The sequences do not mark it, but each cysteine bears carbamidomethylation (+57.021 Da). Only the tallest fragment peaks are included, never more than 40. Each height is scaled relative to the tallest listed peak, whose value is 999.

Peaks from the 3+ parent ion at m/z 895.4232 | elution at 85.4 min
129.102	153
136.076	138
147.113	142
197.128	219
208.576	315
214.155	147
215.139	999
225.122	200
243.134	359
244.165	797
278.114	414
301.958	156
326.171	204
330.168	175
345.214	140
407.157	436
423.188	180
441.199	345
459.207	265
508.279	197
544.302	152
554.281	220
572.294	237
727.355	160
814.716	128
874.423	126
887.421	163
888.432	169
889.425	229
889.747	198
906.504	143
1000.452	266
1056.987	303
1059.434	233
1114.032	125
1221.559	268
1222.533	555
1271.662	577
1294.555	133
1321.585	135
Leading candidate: ELTDLIDDKYAIM[Oxidation]CVQHDYTPK (confidence 0.90)
Mods: oxidation on M13; Chemical formula: C117H182N28O40S2; Calculated monoisotopic mass: 2683.2510 Da; Intensity explained: 60%; Cleavages seen: 10 of 21; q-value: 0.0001; Observed mass: 2683.248 Da; Stretches of unproven order: E1-L2, T3-D4, D7-I12, M13-V15, Q16-D18
Peak labels: y1-H2O = 129.10, imm. Y = 136.08, y1 = 147.11, a2 = 215.14, b2-H2O = 225.12, b2 = 243.13, y2 = 244.17, b3-H2O = 326.17, int LTD = 330.17, y3 = 345.21, b4-H2O = 441.20, b4 = 459.21, y4 = 508.28, b5-H2O = 554.28, b5 = 572.29, y20^3 = 814.72, y7 = 888.43, precursor-H2O^3 = 889.43, precursor-NH3^3 = 889.75, y16^2 = 1000.45, y17^2 = 1056.99, y20^2 = 1221.56, y10 = 1294.56

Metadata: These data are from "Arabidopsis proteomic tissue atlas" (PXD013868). Organism(s): Arabidopsis thaliana. Experimental condition: strain: Columbia-0; genotype: wild type. The peptides result from digestion with trypsin. MS2 spectra: HCD, acquired on Q Exactive HF.